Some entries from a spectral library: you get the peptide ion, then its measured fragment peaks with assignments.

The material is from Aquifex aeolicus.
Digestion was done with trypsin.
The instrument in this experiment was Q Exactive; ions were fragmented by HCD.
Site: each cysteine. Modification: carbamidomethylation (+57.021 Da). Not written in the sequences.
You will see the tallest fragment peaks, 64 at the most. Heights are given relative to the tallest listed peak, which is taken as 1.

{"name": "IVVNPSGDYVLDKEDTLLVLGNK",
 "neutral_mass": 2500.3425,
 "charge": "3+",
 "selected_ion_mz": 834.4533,
 "productMz": [159.0912, 169.0969, 175.1188, 183.1129, 185.1647, 186.1234, 199.1445, 199.1798, 212.1029, 213.1595, 214.1186, 215.1384, 228.1337, 261.1559, 285.1542, 312.2287, 313.1859, 318.1763, 357.1395, 426.2700, 431.2615, 520.2063, 530.3308, 572.3417, 615.3589, 619.2711, 643.4056, 692.7011, 693.0351, 705.0370, 711.3729, 719.3674, 729.4154, 732.3546, 733.3228, 847.3840, 857.5457, 860.4824, 860.9685, 906.4995, 946.4995, 972.5864, 976.4641, 990.0253, 1021.0197, 1029.5476, 1030.0356, 1038.5477, 1040.5317, 1086.5665, 1087.0594, 1095.5679, 1101.6056, 1145.1036, 1196.1384, 1229.6991, 1344.7542, 1345.7332, 1457.8099, 1458.8350, 1546.7498, 1556.8926, 1645.8181, 1720.9648],
 "intensity": [0.06, 0.09, 0.05, 0.06, 0.85, 0.08, 0.05, 0.06, 0.07, 1.00, 0.18, 0.05, 0.05, 0.07, 0.04, 0.16, 0.05, 0.24, 0.08, 0.08, 0.25, 0.05, 0.12, 0.04, 0.06, 0.11, 0.09, 0.15, 0.28, 0.07, 0.06, 0.07, 0.05, 0.07, 0.05, 0.10, 0.05, 0.06, 0.04, 0.05, 0.09, 0.06, 0.05, 0.16, 0.05, 0.05, 0.10, 0.99, 0.05, 0.05, 0.10, 0.41, 0.11, 0.31, 0.05, 0.09, 0.12, 0.06, 0.13, 0.13, 0.05, 0.07, 0.08, 0.06],
 "ann": ["", "", "", "", "a2", "internal-VN-CO", "internal-VV", "", "internal-NP", "b2", "internal-VN", "internal-TL", "", "y2", "internal-LGN", "b3", "internal-VVN", "y3", "internal-PSGD", "b4", "y4", "internal-PSGDY", "y5", "", "y11++", "internal-PSGDYV", "y6", "", "", "", "", "", "y13++", "", "", "", "y8", "y15++", "", "", "y17++", "", "", "y18++", "", "y19-H2O++", "y19-NH3++", "y19++", "", "y20-H2O++", "y20-NH3++", "y20++", "y10", "y21++", "", "y11", "y12", "", "y13", "", "", "y14", "", ""]}
Confidence: 0.99